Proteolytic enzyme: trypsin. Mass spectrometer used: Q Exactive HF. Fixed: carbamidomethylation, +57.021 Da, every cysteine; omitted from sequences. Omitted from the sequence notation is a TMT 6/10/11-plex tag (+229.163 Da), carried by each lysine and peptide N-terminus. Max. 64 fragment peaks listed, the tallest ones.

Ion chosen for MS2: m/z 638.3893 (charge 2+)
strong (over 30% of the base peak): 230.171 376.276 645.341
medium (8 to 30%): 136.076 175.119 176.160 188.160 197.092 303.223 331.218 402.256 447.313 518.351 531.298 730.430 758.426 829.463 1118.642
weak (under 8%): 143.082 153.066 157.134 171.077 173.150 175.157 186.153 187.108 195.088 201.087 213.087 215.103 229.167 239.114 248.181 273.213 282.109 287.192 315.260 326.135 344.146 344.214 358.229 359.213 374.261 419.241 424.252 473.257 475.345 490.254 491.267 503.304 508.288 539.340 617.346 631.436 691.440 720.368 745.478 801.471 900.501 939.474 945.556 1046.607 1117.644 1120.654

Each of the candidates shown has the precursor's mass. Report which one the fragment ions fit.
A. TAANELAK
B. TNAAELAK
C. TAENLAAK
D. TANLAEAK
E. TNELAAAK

C
b and y ions matched in the spectrum: 7 for A, 6 for B, 13 for C, 7 for D and 8 for E.

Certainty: confident
Interpreted peaks: 230.171 is cleaved tag, 303.223 is a1+, 331.218 is b1+, 374.261 is a2+, 376.276 is y1+, 402.256 is b2+, 447.313 is y2+, 503.304 is a3+, 518.351 is y3+, 531.298 is b3+, 617.346 is a4+, 631.436 is y4+, 645.341 is b4+, 730.430 is a5+, 745.478 is y5+, 758.426 is b5+, 801.471 is a6+, 829.463 is b6+, 900.501 is b7+, 945.556 is y7+